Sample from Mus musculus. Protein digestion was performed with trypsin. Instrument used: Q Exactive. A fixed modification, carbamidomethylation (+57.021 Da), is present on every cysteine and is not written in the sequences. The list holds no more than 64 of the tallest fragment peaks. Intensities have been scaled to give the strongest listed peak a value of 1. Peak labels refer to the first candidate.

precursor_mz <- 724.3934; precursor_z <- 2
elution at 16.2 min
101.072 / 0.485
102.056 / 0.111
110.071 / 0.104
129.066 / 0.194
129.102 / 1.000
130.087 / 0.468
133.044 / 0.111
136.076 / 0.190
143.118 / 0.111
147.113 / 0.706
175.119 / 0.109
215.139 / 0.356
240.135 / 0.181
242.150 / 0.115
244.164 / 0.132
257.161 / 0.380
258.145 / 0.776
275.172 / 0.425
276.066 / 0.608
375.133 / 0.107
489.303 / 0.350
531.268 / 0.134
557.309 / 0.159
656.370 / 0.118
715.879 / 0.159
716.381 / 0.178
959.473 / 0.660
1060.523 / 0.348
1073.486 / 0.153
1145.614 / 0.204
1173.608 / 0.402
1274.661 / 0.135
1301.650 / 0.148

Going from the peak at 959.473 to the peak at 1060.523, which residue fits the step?
It works out to 101.050, which fits threonine (T) (residue mass 101.048).

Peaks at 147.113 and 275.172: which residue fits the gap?
The match is glutamine (Q): gap 128.059, residue mass 128.059.

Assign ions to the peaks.
147.113 y1
275.172 y2
489.303 y4
557.309 b5
656.370 b6
959.473 b9
1060.523 b10
1173.608 b11
1301.650 b12
129.102 y1-H2O
130.087 y1-NH3
257.161 y2-H2O
258.145 y2-NH3
143.118 a2
1145.614 a11
715.879 prec-NH3^2
215.139 int(TL)
242.150 int(LQ)
101.072 Q immonium
102.056 E immonium
716.381 prec-NH3^2 iso1

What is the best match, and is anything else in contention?
GLRTEVTSDTLQK [confident, 99%]

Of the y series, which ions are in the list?
y1, y2 and y4.

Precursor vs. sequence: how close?
The error is +3.1 ppm, given a calculated m/z of 724.3912.

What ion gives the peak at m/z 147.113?
Assignment for m/z 147.113: y1, i.e. the last residue (K), charge 1+.